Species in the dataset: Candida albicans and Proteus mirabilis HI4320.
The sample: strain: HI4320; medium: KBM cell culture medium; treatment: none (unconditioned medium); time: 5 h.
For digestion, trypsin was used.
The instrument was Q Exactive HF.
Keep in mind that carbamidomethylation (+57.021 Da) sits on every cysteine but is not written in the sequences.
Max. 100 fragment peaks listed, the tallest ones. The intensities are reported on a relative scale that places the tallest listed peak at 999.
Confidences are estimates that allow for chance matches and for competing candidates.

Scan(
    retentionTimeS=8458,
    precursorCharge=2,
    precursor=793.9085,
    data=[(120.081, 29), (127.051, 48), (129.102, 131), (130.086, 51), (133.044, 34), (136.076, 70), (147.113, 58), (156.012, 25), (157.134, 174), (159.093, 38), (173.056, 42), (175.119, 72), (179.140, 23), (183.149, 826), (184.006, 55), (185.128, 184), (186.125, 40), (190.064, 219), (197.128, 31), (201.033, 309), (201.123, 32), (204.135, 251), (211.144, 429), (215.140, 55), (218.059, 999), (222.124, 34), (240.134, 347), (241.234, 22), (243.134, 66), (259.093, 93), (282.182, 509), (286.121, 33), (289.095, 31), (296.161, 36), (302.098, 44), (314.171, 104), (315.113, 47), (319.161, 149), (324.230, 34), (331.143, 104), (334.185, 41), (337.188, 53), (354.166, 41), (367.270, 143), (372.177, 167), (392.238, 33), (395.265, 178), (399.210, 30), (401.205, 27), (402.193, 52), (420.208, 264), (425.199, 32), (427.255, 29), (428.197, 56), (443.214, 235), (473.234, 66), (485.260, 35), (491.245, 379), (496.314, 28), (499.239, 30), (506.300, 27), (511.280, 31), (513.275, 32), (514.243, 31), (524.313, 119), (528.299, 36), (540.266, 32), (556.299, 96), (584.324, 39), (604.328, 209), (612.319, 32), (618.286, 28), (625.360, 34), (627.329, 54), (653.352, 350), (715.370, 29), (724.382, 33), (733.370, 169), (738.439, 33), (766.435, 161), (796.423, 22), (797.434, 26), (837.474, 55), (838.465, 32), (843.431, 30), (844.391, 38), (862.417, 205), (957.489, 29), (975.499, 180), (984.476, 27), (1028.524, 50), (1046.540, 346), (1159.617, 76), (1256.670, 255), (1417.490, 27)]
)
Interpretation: GCLPIALEEIATDGK
Confidence: 99%
Formula: C68H115N17O24S | Precursor error: +0.2 ppm | Explained intensity: 58% | Bond coverage: 13 of 14 | Taxon: Proteus mirabilis | Stretches of unproven order: G1-C2
Fragment matches: y1-H2O = 129.102; y1-NH3 = 130.086; immonium C(cam) = 133.044; y1 = 147.113; y2-H2O = 186.125; a2 = 190.064; y2 = 204.135; b2 = 218.059; int PIA = 282.182; int ALE-H2O = 296.161; int ALE = 314.171; y3 = 319.161; int LPI = 324.230; b3 = 331.143; int LEE-H2O = 354.166; int LEE = 372.177; int LPIA = 395.265; int IATD = 401.205; y4-H2O = 402.193; y4 = 420.208; int IALE = 427.255; b4 = 428.197; int ALEE = 443.214; y5-H2O = 473.234; int LEEI = 485.260; y5 = 491.245; a6 = 584.324; y6 = 604.328; b6 = 612.319; int PIALEE = 653.352; y7-H2O = 715.370; y7 = 733.370; y8-H2O = 844.391; y8 = 862.417; y9-H2O = 957.489; y9 = 975.499; y10-H2O = 1028.524; y10 = 1046.540; y11 = 1159.617; y12 = 1256.670